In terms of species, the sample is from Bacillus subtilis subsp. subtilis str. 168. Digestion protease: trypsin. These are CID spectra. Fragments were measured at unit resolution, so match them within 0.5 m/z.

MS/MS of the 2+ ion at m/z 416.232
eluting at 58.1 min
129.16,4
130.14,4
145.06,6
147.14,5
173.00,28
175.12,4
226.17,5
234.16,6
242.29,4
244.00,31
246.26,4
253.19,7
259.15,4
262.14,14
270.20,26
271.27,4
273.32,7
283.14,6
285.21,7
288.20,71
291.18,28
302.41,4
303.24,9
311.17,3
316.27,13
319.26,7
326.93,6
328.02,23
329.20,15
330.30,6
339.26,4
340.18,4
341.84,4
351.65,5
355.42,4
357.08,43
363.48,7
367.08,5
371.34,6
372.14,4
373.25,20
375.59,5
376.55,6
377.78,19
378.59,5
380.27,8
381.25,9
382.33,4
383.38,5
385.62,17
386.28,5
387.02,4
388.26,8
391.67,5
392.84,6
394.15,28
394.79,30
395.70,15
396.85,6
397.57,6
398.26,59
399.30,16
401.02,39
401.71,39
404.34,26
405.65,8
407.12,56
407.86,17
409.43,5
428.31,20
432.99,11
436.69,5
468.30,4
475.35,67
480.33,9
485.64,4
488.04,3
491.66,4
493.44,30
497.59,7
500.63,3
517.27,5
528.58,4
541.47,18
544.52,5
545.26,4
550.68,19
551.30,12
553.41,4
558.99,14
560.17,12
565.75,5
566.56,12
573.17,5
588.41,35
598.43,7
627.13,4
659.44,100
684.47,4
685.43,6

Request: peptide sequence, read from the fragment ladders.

The precursor at m/z 416.232 with charge 2+ has a neutral mass of 830.449 Da.

y series read C-terminus first; origin at water plus a proton (19.018):
y1 147.14: +128.12 = K/Q
y2 234.16: +87.02 = S
y3 291.18: +57.02 = G
y4 404.34: +113.16 = L/I
y5 475.35: +71.01 = A
y6 588.41: +113.06 = L/I
y7 659.44: +71.03 = A
Interval from the last y ion to the full peptide (MH+): 172.02 = a gap, perhaps A + T, or D + G

For the b series, read from the N-terminus and start from a proton (1.007):
b 173.00: +171.99 = a gap, perhaps A + T, or D + G
b 244.00: +71.00 = A
b 357.08: +113.08 = L/I
b 428.31: +71.23 = A
b 541.47: +113.16 = L/I
b 598.43: +56.96 = G
b 685.43: +87.00 = S
Remainder from the last b ion to MH+ minus water: 128.02 = K/Q

That gives [171.99 Da]ALALGS(K/Q); these steps do not settle the rest. Any L could be I.

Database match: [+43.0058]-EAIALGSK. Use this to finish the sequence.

The gap of 171.99 is [+43.0058]-E, calculated 172.048.
Its calculated mass is 830.450 Da, and the precursor gives 830.449.

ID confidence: 90%
Annotated peaks: {"147.14": "y1+", "234.16": "y2+", "291.18": "y3+", "404.34": "y4+", "475.35": "y5+", "588.41": "y6+", "659.44": "y7+", "173.00": "b1+", "244.00": "b2+", "357.08": "b3+", "428.31": "b4+", "541.47": "b5+", "598.43": "b6+", "685.43": "b7+", "386.28": "y4-H2O+", "226.17": "b2-H2O+", "339.26": "b3-H2O+", "145.06": "a1+", "407.12": "prec-H2O++"}